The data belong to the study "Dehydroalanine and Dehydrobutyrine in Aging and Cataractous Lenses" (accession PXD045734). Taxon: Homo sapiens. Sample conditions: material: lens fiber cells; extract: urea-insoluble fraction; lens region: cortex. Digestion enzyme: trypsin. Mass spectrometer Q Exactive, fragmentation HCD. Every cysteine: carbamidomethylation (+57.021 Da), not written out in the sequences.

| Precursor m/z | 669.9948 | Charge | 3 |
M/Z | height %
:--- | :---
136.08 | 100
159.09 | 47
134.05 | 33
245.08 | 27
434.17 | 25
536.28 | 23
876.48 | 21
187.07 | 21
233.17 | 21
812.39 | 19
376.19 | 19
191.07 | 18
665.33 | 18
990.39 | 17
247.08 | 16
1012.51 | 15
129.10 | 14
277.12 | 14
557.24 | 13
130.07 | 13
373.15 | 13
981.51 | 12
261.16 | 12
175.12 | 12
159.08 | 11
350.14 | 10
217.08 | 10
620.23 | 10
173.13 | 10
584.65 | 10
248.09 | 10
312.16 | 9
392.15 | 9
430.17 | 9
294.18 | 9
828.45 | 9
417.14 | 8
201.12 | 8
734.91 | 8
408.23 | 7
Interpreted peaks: 294.18 (y2), 408.23 (y3), 536.28 (y5), 665.33 (y6), 812.39 (y7), 1012.51 (y9), 247.08 (b2), 129.10 (y1-H2O)
Possible identities:
- MDAQEHK(+43.01)ISLFEGANFK | about even